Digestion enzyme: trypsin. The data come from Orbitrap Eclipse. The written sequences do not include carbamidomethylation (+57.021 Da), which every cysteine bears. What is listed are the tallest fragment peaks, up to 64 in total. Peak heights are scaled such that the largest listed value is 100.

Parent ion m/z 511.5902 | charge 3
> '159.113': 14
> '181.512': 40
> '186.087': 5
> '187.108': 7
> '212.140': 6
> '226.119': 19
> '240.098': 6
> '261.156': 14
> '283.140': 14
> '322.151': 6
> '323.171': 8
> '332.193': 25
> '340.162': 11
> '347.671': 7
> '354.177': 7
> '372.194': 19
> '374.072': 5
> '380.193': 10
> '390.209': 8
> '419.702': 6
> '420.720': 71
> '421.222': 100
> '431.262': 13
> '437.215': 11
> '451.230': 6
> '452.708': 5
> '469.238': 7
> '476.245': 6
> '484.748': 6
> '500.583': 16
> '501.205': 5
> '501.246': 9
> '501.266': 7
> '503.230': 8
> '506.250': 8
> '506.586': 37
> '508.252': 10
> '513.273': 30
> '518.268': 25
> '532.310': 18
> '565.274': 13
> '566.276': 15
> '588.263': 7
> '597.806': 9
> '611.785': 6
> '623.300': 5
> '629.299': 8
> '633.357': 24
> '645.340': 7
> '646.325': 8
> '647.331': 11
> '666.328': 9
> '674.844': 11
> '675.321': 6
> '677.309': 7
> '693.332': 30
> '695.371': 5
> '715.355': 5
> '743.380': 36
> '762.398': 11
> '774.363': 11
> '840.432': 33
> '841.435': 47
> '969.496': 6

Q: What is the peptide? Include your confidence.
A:
1. AGGPGPQQPPQQQSR (secure, 99%)

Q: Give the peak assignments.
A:
390.209,y3
518.268,y4
646.325,y5
743.380,y6
372.194,y6 2+
840.432,y7
420.720,y7 2+
484.748,y8 2+
186.087,b3
283.140,b4
340.162,b5
437.215,b6
565.274,b7
693.332,b8
501.246,y4-NH3
629.299,y5-NH3
322.151,b5-H2O
675.321,b8-H2O
323.171,int. QPP
354.177,int. PQQ
380.193,int. PGPQ
451.230,int. PQQP
508.252,int. PGPQQ

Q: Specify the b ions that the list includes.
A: b3, b4, b5, b6, b7 and b8.

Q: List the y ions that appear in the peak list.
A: y3, y4, y5, y6, y7 and y8.